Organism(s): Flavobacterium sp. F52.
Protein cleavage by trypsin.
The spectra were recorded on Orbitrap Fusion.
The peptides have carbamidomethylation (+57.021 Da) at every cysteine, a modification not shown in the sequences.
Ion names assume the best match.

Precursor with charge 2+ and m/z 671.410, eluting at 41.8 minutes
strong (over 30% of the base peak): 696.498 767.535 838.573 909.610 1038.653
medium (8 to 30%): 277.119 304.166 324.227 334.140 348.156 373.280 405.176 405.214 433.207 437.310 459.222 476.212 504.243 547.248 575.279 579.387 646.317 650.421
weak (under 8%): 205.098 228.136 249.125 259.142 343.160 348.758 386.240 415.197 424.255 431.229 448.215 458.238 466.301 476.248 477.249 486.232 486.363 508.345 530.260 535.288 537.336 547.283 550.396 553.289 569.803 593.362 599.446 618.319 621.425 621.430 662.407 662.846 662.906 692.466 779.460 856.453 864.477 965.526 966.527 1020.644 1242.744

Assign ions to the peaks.
205.098 [int. GF], 277.119 [int. FE], 304.166 [b3], 324.227 [int. PLI], 334.140 [int. GFE], 343.160 [int. EAAA], 348.156 [int. FEA], 373.280 [y3], 405.176 [int. GFEA], 405.214 [a4], 415.197 [b4-H2O], 433.207 [b4], 437.310 [int. PLII], 476.248 [a5], 486.232 [b5-H2O], 486.363 [y4], 504.243 [b5], 547.283 [a6], 550.396 [int. PLIII], 575.279 [b6], 593.362 [y11^2], 599.446 [y5], 618.319 [a7], 646.317 [b7], 662.407 [prec-H2O^2], 696.498 [y6], 767.535 [y7], 838.573 [y8], 856.453 [b9], 909.610 [y9], 1020.644 [y10-H2O], 1038.653 [y10], 1242.744 [y12]

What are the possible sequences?
1. VGFEAAAPLIIIK 99%

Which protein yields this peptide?
argininosuccinate synthase (NU08_2006, A0A444W0F2, Flavobacterium anhuiense), residues 265 to 277; number of other genes with the same peptide: 1.

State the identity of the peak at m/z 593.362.
m/z 593.362 corresponds to y11^2, i.e. the last 11 residues (FEAAAPLIIIK), charge 2+.